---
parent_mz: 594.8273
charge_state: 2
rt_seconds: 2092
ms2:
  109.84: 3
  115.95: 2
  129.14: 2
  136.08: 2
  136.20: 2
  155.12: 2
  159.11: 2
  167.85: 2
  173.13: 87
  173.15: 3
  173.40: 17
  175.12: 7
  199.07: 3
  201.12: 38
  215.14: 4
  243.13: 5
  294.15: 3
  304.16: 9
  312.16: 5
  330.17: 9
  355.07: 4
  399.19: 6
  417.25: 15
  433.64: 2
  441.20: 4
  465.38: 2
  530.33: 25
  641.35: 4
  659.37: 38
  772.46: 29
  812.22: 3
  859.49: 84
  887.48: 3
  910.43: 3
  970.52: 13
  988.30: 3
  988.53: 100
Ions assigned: [(175.12, "y1 +R"), (304.16, "y2 +E"), (417.25, "y3 +L"), (530.33, "y4 +I"), (659.37, "y5 +E"), (772.46, "y6 +L"), (859.49, "y7 +S"), (988.53, "y8 +E"), (201.12, "b2 +SL"), (330.17, "b3 +E"), (970.52, "y8-H2O"), (312.16, "b3-H2O"), (399.19, "b4-H2O"), (173.13, "a2"), (215.14, "int(LE-CO)"), (243.13, "int(LE)")]
Proposed peptides:
- SLESLEILER (99%)
Molecular formula: C51H89N13O19 | Calculated mass: 1187.6398 Da | Bonds covered: 8 of 9 | Precursor neutral mass: 1187.640 Da | Order not fixed by the main ion series: S1-L2

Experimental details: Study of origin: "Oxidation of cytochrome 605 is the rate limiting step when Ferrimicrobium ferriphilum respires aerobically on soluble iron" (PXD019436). Sample from Ferrimicrobium acidiphilum DSM 19497. Conditions of this sample: run type: fraction series; strain: DSM 19497; material: cells; fraction: basic reverse phase fraction 07. Digestion of the proteins employed trypsin. Instrument used: Orbitrap Fusion. Fragmentation used: HCD.